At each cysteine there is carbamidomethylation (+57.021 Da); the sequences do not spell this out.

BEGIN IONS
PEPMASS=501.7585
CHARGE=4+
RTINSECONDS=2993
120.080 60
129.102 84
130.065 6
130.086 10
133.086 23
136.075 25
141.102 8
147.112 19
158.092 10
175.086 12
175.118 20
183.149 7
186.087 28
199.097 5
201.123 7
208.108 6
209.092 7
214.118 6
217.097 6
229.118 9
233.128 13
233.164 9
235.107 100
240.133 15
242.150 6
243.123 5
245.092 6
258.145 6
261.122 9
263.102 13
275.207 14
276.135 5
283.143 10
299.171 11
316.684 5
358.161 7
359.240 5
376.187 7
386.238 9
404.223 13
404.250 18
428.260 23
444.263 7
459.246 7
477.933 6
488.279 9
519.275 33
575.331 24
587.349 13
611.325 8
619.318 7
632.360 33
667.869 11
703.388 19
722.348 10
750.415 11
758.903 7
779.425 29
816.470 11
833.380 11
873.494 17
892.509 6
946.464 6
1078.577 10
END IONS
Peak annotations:
mz,ion
235.107,a2
129.102,y1-H2O
120.080,Imm-F
519.275,y4
632.360,y5
779.425,y6
136.075,Imm-Y
147.112,y1
404.250,y3
240.133,int. EK-H2O
275.207,y2
263.102,b2
233.128,int. PY-CO
1078.577,y9
722.348,int. PYFKGE
130.086,y1-NH3
386.238,y3-H2O
261.122,int. PY
229.118,int. LD
376.187,int. FLD
201.123,int. LD-CO
758.903,y12++
358.161,int. LDE
892.509,y7
245.092,b2-H2O
258.145,int. EK
316.684,y5++
276.135,int. FQ
Peptide call: DFQPYFKGEIFLDEKK, 0.99
Chemical formula: C96H138N20O27; Calculated monoisotopic mass: 2003.0040 Da; Intensity explained: 59%; Bond coverage: 10 of 15; From protein: Peroxiredoxin-like 2A (PRXL2A, Q9BRX8); Precursor neutral mass: 2003.005 Da; Stretches of unproven order: D1-F2, Q3-P4, Y5-K7, G8-E9

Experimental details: The sample was prepared from Homo sapiens. Recorded for this sample: clinical group: histologically normal; time: fetal; material: testis; extract: basic reversed-phase peptide fractionation; method: basic reversed-phase fractionation, LTQ Orbitrap Elite; fraction: 12. The proteins underwent trypsin digestion. How were the ions fragmented? By HCD.